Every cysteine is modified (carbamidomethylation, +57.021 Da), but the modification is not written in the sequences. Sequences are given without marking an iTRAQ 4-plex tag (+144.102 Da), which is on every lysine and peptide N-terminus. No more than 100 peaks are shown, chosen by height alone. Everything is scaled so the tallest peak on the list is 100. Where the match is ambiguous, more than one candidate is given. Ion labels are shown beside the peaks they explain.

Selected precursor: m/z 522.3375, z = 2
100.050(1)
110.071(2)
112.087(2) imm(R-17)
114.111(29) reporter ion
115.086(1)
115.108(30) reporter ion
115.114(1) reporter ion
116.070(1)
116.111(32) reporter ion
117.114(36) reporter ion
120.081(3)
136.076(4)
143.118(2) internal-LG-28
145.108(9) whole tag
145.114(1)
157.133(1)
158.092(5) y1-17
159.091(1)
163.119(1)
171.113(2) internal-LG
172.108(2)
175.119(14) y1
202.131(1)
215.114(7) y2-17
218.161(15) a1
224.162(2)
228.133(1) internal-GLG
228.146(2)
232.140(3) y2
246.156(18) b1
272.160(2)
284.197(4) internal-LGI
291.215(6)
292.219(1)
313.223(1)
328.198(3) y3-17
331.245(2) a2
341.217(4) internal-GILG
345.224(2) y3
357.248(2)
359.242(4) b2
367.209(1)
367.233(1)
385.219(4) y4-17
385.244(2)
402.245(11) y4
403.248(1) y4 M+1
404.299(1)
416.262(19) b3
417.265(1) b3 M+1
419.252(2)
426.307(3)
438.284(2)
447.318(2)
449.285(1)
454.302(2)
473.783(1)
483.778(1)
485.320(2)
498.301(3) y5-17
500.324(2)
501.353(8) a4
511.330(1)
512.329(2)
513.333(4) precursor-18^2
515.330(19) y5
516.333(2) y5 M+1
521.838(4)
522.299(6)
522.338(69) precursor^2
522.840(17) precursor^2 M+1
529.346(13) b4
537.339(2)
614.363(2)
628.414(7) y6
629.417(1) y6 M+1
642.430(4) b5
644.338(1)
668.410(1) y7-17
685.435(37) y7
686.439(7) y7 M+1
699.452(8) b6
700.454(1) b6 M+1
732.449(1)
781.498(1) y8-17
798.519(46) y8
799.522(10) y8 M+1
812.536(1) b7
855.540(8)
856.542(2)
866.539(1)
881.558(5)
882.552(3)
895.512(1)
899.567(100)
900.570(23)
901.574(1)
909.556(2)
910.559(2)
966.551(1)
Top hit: TLGILGLGR
Match confidence: 0.50
Lower-ranked matches: TLGIIGLGR (0.50)

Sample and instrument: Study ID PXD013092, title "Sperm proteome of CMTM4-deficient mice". Sample species: Mus musculus. Sample conditions: material: sperm; itraq mix: Cmtm4 knockout and wild type. The protein sample was treated with trypsin for digestion. Acquisition instrument: Q Exactive.